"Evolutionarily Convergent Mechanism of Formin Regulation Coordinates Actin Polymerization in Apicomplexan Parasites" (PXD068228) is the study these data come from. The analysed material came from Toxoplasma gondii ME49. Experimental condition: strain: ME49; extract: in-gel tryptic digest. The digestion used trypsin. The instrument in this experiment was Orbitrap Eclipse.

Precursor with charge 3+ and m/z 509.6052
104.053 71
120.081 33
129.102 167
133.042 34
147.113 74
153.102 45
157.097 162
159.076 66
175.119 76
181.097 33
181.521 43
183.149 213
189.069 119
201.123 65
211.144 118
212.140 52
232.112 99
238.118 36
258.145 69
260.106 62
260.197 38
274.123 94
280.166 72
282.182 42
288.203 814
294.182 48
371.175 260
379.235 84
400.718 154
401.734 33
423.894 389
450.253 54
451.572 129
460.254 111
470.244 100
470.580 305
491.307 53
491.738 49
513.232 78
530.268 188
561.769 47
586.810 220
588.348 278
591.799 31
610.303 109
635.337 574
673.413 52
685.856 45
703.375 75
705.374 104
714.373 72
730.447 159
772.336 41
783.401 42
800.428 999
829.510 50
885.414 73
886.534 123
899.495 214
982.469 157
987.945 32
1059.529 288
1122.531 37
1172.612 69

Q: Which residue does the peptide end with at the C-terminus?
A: R (arginine).

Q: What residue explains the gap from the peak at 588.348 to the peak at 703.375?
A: Measured gap 115.027 versus residue mass 115.027: a match to aspartate (D).

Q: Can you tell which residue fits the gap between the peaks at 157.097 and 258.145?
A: Observed difference: 101.048. Matching residue: threonine (T). Residue mass: 101.048.

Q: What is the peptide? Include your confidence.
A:
  VGTPLC(+57.02)VPDKGDLR (firm, 99%)

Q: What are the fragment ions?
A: 129.102 a2+; 133.042 C(cam) immonium; 157.097 b2+; 159.076 int. GT; 175.119 y1+; 183.149 int. PL-CO; 211.144 int. PL; 232.112 int. C(+57.02)V-CO; 258.145 b3+; 260.106 int. C(+57.02)V; 274.123 int. LC(+57.02); 288.203 y2+; 371.175 int. PLC(+57.02); 400.718 y7++; 423.894 y11+++; 450.253 y8++; 460.254 y4+; 470.244 int. PLC(+57.02)V; 513.232 int. PDKGD; 530.268 y9++; 586.810 y10++; 588.348 y5+; 610.303 b6-H2O+; 635.337 y11++; 685.856 y12++; 703.375 y6+; 714.373 y13++; 783.401 y7-NH3+; 800.428 y7+; 899.495 y8+; 1059.529 y9+; 1172.612 y10+